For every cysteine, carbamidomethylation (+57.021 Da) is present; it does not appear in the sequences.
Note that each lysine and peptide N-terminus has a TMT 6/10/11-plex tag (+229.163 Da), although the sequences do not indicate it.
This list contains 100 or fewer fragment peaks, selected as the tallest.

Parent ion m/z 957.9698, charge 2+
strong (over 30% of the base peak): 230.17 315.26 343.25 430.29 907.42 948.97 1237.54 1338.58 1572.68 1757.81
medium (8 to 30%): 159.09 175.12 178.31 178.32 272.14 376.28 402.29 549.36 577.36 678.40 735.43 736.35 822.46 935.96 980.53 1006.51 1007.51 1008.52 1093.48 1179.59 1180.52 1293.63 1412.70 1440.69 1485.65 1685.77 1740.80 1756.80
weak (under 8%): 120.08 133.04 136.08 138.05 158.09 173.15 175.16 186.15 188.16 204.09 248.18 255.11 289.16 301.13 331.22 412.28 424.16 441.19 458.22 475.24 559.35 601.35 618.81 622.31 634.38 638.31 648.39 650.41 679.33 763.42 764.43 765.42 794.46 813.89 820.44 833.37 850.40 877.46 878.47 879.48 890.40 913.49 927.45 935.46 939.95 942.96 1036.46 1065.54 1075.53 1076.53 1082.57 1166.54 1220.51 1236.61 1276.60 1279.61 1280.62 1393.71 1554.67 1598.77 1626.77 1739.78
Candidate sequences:
1. LSFTGSGEGNGGFWNR 99%
Mods: only the fixed ones; Elemental formula: C82[13C]4H124N23[15N]O26; Precursor mass error: +1.4 ppm; Matched intensity: 73%; Bonds covered: 15 of 15; Stretches of unproven order: none
Peak annotations:
120.08  immonium F
158.09  y1-NH3
159.09  immonium W
175.12  y1
230.17  cleaved tag
272.14  y2-NH3
289.16  y2
301.13  int(WN)
315.26  a1
343.25  b1
402.29  a2
412.28  b2-H2O
430.29  b2
458.22  y3-NH3
475.24  y3
549.36  a3
559.35  b3-H2O
577.36  b3
622.31  y4
650.41  a4
678.40  b4
679.33  y5
735.43  b5
736.35  y6
794.46  a6
822.46  b6
833.37  y7-NH3
850.40  y7
879.48  b7
890.40  y8-NH3
907.42  y8
948.97  parent-H2O^2
980.53  a8
1008.52  b8
1036.46  y9
1065.54  b9
1093.48  y10
1179.59  b10
1180.52  y11
1220.51  y12-NH3
1236.61  b11
1237.54  y12
1276.60  b12-NH3
1293.63  b12
1338.58  y13
1412.70  a13
1440.69  b13
1485.65  y14
1554.67  y15-H2O
1572.68  y15
1626.77  b14

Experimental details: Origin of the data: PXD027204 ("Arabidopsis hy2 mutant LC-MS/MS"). The material is from Arabidopsis thaliana. Recorded for this sample: strain: Col-4; material: seedlings; genotype: wild type; medium: half-strength Murashige and Skoog, 1% sucrose, agar; fraction: 5. For digestion, trypsin was used. These are HCD spectra acquired on Orbitrap Fusion Lumos.